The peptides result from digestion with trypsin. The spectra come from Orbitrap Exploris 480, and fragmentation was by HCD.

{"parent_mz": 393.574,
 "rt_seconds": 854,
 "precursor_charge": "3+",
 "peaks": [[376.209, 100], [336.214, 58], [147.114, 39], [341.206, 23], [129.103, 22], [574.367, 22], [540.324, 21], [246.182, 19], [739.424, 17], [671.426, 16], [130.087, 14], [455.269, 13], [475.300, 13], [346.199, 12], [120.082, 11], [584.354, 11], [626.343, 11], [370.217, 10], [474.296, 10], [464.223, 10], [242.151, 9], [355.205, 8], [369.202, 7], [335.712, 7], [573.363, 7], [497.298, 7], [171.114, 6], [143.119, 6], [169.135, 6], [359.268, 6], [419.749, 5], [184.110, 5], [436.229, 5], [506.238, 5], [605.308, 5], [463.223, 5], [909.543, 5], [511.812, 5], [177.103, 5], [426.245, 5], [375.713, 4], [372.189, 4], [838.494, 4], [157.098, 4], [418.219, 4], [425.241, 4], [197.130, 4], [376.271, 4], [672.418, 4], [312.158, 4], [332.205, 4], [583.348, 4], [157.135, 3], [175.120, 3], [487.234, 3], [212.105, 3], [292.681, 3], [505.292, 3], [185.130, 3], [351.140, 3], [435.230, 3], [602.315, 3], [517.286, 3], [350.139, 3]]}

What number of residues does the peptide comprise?
It contains 11 residues.

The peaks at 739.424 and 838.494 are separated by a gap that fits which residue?
Spacing 99.070 -> valine (V), residue mass 99.068.

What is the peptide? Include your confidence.
VGLAVLEKHGR
Chance of being right: 99%

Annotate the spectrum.
129.103 = a2, 157.098 = b2, 175.120 = y1, 242.151 = internal GLA, 369.202 = y3, 370.217 = y6²⁺, 419.749 = y7²⁺, 455.269 = y8²⁺, 497.298 = y4, 511.812 = y9²⁺, 540.324 = y10²⁺, 626.343 = y5, 739.424 = y6, 838.494 = y7

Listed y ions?
y1, y3, y4, y5, y6, y7, y8, y9 and y10.

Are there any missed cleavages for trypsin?
It contains 1, located after K8.